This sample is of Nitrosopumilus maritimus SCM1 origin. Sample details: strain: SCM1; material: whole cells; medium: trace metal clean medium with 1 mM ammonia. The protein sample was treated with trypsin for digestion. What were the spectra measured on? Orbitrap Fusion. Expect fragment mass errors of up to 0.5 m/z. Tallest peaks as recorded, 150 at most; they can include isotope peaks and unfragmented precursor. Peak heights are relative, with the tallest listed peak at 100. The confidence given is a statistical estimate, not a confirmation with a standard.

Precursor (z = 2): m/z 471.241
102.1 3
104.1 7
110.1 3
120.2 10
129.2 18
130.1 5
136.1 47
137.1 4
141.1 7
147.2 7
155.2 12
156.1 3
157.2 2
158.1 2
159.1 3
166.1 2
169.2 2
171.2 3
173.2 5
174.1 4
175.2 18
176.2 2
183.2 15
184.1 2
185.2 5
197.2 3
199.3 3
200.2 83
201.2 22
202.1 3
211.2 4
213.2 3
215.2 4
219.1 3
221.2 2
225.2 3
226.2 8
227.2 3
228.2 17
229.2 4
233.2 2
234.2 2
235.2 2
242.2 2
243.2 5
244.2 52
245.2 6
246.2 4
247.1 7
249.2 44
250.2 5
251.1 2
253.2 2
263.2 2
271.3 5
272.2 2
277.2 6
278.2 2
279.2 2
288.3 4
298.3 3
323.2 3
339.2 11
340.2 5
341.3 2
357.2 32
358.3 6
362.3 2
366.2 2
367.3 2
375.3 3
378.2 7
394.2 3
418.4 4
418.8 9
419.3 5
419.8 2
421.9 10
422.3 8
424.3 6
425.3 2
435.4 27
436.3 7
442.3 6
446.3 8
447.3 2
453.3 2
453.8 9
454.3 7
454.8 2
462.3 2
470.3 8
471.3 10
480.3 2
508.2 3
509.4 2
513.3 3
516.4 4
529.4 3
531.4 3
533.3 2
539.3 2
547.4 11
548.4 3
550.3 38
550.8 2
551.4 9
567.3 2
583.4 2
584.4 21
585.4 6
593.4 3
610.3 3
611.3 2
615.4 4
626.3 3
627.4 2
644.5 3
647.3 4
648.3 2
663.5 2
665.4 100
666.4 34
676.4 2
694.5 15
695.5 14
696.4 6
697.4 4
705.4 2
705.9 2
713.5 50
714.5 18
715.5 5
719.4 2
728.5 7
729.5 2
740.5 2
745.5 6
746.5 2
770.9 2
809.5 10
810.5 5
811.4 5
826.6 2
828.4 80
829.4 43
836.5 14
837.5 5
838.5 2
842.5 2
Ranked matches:
1. IYDDFIR (confidence 99%)
PTMs: none | Chemical formula: C44H64N10O13 | Calculated mass: 940.4654 Da | Share of listed intensity explained: 36% | Neutral mass: 940.467 Da
Peaks accounted for:
y5	665.4
y6	828.4
Imm-Y	136.1
a2	249.2
y6 M+1	829.4
y4	550.3
y5 M+1	666.4
y3	435.4
y1	175.2
Imm-F	120.2
y3 M+1	436.3
b2	277.2
y6-NH3	811.4
y2-NH3	271.3
y2	288.3
y5-H2O	647.3